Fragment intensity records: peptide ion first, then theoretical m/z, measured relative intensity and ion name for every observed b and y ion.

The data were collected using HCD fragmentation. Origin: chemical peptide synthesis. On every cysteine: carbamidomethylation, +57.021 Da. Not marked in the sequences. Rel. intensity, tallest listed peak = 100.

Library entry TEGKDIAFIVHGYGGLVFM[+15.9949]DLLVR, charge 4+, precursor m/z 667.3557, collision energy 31
175.119 <30.0>[y1] 231.098 <12.0>[b2] 274.187 <22.0>[y2] 288.119 <3.0>[b3] 381.713 <9.0>[y6++]
387.271 <39.0>[y3] 416.214 <4.0>[b4] 455.247 <42.0>[y7++] 496.921 <2.0>[b14+++] 500.355 <41.0>[y4]
504.781 <2.0>[y8++] 531.241 <9.0>[b5] 606.325 <8.0>[b11++] 615.382 <100.0>[y5] 634.835 <7.0>[b12++]
644.325 <12.0>[b6] 651.354 <7.0>[y17+++] 715.362 <17.0>[b7] 716.367 <11.0>[b13++] 744.878 <7.0>[b14++]
762.418 <63.0>[y6] 773.388 <69.0>[b15++] 798.412 <4.0>[b22+++] 829.930 <82.0>[b16++] 831.435 <20.0>[b23+++]
862.430 <9.0>[b8] 879.465 <38.0>[b17++] 909.486 <52.0>[y7] 952.999 <8.0>[b18++] 975.515 <8.0>[b9]
976.527 <4.0>[y17++] 1008.555 <4.0>[y8] 1026.517 <2.0>[b19++] 1074.583 <10.0>[b10] 1084.030 <4.0>[b20++]
1211.642 <4.0>[b11]

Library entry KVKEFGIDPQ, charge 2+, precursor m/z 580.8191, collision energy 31
147.076 <8.0>[y1] 228.171 <3.0>[b2] 244.129 <100.0>[y2] 356.266 <2.0>[b3] 359.156 <13.0>[y3]
459.258 <5.0>[b8++] 485.308 <2.0>[b4] 507.785 <4.0>[b9++] 632.377 <3.0>[b5] 689.398 <2.0>[b6]
802.482 <15.0>[b7] 917.509 <51.0>[b8] 933.468 <3.0>[y8] 1032.536 <2.0>[y9]

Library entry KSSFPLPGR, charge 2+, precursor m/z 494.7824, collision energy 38
175.119 <19.0>[y1] 216.134 <5.0>[b2] 232.140 <1.0>[y2] 270.169 <4.0>[y5++] 303.166 <2.0>[b3]
329.193 <23.0>[y3] 442.277 <7.0>[y4] 450.235 <3.0>[b4] 539.330 <100.0>[y5] 686.398 <20.0>[y6]
773.430 <44.0>[y7] 860.462 <70.0>[y8]

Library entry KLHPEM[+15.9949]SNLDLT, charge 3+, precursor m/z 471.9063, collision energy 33
120.066 <100.0>[y1] 233.150 <14.0>[y2] 242.186 <11.0>[b2] 303.174 <3.0>[b5++] 376.692 <7.0>[b6++]
379.245 <66.0>[b3] 420.208 <5.0>[b7++] 476.298 <2.0>[b4] 477.229 <37.0>[b8++] 533.771 <11.0>[b9++]
591.285 <15.0>[b10++] 605.341 <4.0>[b5] 752.376 <3.0>[b6] 839.408 <2.0>[b7] 953.451 <9.0>[b8]
1181.562 <5.0>[b10]

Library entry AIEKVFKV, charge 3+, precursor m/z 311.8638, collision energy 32
118.086 <32.6>[y1] 185.128 <9.5>[b2] 197.128 <3.2>[y3++] 246.181 <100.0>[y2] 310.710 <6.3>[y5++]
375.231 <31.6>[y6++] 393.250 <69.5>[y3] 492.318 <28.4>[y4] 620.413 <22.1>[y5] 749.456 <14.7>[y6]

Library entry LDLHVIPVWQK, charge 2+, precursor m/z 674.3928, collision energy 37
147.113 <24.0>[y1] 229.118 <13.0>[b2] 275.171 <22.0>[y2] 342.202 <3.0>[b3] 346.211 <1.0>[b6++]
394.737 <3.0>[b7++] 461.251 <54.0>[y3] 479.261 <81.0>[b4] 503.795 <12.0>[y8++] 560.319 <10.0>[y4]
578.330 <100.0>[b5] 657.372 <62.0>[y5] 691.414 <49.0>[b6] 770.456 <23.0>[y6] 788.466 <5.0>[b7]
869.524 <10.0>[y7] 887.535 <11.0>[b8] 1006.583 <3.0>[y8] 1073.614 <1.0>[b9]